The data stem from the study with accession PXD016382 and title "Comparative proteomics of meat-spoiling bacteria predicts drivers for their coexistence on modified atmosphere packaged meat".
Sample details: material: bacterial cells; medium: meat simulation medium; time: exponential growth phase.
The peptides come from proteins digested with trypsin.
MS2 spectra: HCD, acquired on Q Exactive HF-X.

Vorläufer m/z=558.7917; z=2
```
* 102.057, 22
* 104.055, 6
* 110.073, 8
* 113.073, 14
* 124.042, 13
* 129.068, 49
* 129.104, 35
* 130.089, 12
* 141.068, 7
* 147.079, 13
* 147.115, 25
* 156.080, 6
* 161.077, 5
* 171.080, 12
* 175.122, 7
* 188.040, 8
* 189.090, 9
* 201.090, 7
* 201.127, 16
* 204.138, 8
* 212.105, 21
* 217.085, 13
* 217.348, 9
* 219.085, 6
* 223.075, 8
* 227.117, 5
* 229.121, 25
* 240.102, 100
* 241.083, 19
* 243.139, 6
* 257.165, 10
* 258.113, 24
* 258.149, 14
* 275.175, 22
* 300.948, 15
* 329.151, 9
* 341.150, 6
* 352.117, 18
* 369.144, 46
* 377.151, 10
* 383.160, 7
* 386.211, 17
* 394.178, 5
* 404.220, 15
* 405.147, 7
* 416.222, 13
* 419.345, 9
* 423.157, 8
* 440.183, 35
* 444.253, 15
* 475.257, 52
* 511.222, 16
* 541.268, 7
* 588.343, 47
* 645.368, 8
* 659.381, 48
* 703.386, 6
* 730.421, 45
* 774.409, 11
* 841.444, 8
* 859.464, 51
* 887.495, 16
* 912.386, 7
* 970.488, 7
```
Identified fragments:
ion	m/z
a1	102.057
y1-H2O	129.104
y1-NH3	130.089
y1	147.115
int. EA	201.090
b2-H2O	240.102
b2-NH3	241.083
y2-H2O	257.165
b2	258.113
y2-NH3	258.149
y2	275.175
int. QEA	329.151
b3-H2O	369.144
y3-H2O	386.211
y3	404.220
b4-H2O	440.183
y4	475.257
b5-H2O	511.222
y5	588.343
y6	659.381
y7	730.421
y8	859.464
y9-NH3	970.488
Putative peptide: EQEAALAEQK (confidence 0.90)
Error: +20.6 ppm | Bond coverage: 8 of 9 | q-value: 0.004 | Organism: Brochothrix thermosphacta | Precursor neutral mass: 1115.569 Da | Order not fixed by the main ion series: E1-Q2